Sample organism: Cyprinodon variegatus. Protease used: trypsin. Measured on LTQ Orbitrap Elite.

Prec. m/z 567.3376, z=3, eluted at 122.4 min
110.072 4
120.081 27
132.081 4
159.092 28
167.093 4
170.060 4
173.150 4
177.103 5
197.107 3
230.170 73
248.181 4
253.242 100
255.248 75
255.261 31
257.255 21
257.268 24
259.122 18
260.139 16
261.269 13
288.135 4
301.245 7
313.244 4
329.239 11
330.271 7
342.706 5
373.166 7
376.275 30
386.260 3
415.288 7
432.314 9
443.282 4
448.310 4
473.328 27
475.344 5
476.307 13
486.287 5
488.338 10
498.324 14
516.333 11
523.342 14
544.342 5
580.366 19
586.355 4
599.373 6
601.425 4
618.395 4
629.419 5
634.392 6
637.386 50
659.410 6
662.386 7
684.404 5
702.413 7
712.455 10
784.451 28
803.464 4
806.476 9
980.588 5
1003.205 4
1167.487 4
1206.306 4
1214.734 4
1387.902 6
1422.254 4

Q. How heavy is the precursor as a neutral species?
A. A neutral mass of 1698.991 Da follows from (m/z − 1.00728) × 3.

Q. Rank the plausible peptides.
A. TWK[TMT6plex]GTLFGGFK[TMT6plex], confident

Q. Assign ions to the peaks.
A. {"376.275": "y(1)", "523.342": "y(2)", "580.366": "y(3)", "637.386": "y(4)", "784.451": "y(5)", "288.135": "b(2)", "702.413": "b(4)", "803.464": "b(5)", "980.588": "y(7)-H2O", "684.404": "b(4)-H2O", "342.706": "b(4)-H2O²⁺", "260.139": "a(2)", "498.324": "K[TMT6plex]GT-H2O internal", "516.333": "K[TMT6plex]GT internal", "629.419": "K[TMT6plex]GTL internal", "120.081": "immonium F", "159.092": "immonium W", "230.170": "whole tag"}

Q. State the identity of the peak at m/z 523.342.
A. You are looking at y(2) at m/z 523.342, which corresponds to the last 2 residues (FK), charge 1+.

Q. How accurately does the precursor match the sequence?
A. Taking 567.3360 as the calculated m/z, the error equals +2.7 ppm.